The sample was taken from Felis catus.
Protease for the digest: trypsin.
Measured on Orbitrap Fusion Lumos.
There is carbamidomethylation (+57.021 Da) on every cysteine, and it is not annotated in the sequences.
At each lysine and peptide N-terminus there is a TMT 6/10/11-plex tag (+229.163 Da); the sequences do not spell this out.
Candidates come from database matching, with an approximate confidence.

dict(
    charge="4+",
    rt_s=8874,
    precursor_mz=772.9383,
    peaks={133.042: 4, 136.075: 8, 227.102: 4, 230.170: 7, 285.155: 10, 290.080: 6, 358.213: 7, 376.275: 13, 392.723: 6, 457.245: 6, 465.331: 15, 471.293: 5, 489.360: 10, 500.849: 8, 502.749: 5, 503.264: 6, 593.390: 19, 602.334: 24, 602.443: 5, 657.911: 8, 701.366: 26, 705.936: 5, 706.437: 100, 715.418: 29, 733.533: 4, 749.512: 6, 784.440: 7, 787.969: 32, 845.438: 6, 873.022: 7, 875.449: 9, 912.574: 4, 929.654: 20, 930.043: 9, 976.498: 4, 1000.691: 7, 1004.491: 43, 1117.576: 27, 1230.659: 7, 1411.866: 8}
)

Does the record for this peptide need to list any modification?
No, there is none to report.

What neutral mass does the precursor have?
3087.724 Da. Working: subtract the proton mass 1.00728 from the m/z, then multiply by 4.

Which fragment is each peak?
- 706.437: y9^2
- 1004.491: b7
- 787.969: y10^2
- 715.418: b5
- 1117.576: b8
- 602.334: b4
- 929.654: y4
- 593.390: y7^2
- 465.331: y4^2
- 376.275: y1
- 285.155: int(ING)
- 930.043: y13^2
- 875.449: b6
- 1411.866: y9
- 136.075: imm(Y)
- 500.849: y5^2
- 657.911: y8^2
- 1230.659: b9
- 873.022: y12^2
- 1000.691: y5
- 230.170: intact tag
- 290.080: int(CE)
- 503.264: b3
- 471.293: y9^3
- 133.042: imm(C(cam))
- 227.102: int(PE)
- 976.498: a7
- 733.533: y2

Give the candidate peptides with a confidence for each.
1) DGTVLCELINGLYPEGQAPVKK | 99%

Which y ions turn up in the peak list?
y1, y2, y4, y5, y7, y8, y9, y10, y12 and y13.